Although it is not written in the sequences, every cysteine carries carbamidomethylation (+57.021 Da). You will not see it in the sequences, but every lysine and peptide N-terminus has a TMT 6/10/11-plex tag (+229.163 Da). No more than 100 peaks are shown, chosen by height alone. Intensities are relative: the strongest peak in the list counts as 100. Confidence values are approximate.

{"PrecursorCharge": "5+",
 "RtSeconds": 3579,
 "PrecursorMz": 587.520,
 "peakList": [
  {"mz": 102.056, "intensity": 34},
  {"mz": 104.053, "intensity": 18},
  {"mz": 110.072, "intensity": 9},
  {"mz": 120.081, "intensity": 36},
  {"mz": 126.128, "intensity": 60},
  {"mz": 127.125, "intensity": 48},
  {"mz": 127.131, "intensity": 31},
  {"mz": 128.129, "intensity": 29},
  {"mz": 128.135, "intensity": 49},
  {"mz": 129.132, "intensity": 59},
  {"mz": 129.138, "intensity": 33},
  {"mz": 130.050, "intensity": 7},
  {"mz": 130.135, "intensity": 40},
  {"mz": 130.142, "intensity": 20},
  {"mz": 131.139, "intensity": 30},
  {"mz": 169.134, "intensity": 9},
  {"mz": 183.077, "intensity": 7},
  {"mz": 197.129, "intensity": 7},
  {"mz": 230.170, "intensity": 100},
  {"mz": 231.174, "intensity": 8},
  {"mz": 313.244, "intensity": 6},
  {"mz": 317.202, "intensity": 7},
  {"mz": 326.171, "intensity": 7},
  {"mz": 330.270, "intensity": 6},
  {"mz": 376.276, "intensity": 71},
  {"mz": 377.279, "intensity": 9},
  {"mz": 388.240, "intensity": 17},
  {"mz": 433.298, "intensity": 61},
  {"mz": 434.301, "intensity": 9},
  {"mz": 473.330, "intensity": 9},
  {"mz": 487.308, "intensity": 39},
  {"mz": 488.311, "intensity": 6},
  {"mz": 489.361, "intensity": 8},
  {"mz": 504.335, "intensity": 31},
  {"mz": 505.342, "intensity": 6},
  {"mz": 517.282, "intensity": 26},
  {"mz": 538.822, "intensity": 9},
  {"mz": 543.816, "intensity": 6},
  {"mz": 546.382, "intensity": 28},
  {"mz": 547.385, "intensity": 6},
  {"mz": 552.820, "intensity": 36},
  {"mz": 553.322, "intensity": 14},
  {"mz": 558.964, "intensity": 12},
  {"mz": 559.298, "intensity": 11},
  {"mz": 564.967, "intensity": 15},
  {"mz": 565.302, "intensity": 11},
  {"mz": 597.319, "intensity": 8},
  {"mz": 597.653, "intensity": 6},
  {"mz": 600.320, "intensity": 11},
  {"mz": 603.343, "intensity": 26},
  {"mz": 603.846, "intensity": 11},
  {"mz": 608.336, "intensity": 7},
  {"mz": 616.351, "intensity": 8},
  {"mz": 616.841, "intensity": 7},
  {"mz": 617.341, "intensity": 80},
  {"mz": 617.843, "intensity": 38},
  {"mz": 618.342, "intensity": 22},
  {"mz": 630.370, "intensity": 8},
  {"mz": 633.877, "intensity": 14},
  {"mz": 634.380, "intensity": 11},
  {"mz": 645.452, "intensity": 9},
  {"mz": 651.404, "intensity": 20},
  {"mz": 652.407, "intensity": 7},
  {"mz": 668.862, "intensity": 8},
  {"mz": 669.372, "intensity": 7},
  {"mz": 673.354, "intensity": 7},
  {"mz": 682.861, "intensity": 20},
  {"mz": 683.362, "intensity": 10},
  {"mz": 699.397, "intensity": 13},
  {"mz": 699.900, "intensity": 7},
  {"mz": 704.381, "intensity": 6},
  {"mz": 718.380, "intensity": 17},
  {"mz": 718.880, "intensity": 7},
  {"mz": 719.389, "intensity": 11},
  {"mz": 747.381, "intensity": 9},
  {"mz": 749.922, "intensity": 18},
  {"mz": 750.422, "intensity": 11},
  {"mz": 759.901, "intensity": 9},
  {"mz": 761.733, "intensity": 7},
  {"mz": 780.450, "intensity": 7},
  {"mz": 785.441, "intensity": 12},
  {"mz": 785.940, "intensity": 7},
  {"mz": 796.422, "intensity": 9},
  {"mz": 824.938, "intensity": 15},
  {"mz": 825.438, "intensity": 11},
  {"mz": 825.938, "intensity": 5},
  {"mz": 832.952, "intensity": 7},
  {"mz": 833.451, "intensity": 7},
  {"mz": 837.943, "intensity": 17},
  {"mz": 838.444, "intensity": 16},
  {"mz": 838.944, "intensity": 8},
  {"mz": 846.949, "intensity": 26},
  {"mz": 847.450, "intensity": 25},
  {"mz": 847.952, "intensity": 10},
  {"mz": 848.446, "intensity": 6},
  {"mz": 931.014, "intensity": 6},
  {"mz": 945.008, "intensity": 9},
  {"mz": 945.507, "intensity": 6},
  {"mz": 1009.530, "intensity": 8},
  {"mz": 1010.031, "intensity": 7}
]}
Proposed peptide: SAETEKEMATMKEEFQK 0.90
PTMs: only the fixed ones
Matched intensity: 69%
Cleavages seen: 13 of 16
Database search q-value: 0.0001
Ions assigned: 102.056 imm E | 104.053 imm M | 120.081 imm F | 126.128 tag reporter | 127.125 tag reporter | 127.131 tag reporter | 128.129 tag reporter | 128.135 tag reporter | 129.132 tag reporter | 129.138 tag reporter | 130.135 tag reporter | 130.142 tag reporter | 131.139 tag reporter | 230.170 cleaved tag | 231.174 cleaved tag M+1 | 317.202 b1 | 376.276 y1 | 377.279 y1 M+1 | 388.240 b2 | 487.308 y2-17 | 488.311 y2-17 M+1 | 504.335 y2 | 505.342 y2 M+1 | 517.282 b3 | 543.816 b6-18^2 | 552.820 b6^2 | 553.322 b6^2 M+1 | 600.320 b4-18 | 608.336 b7-18^2 | 616.351 EKE internal | 617.341 b7^2 | 617.843 b7^2 M+1 | 618.342 b7^2 M+2 | 633.877 y6^2 | 634.380 y6^2 M+1 | 651.404 y3 | 652.407 y3 M+1 | 682.861 b8^2 | 683.362 b8^2 M+1 | 699.397 y7^2 | 699.900 y7^2 M+1 | 718.380 b9^2 | 718.880 b9^2 M+1 | 749.922 y8^2 | 750.422 y8^2 M+1 | 759.901 b10-18^2 | 761.733 b14^3 | 780.450 y4 | 785.441 y9^2 | 785.940 y9^2 M+1

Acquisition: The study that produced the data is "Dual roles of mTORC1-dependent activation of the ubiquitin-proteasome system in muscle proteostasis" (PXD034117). This sample is of Mus musculus origin. Recorded for this sample: material: skeletal muscle. The proteins underwent trypsin digestion. Acquisition was done on Q Exactive HF.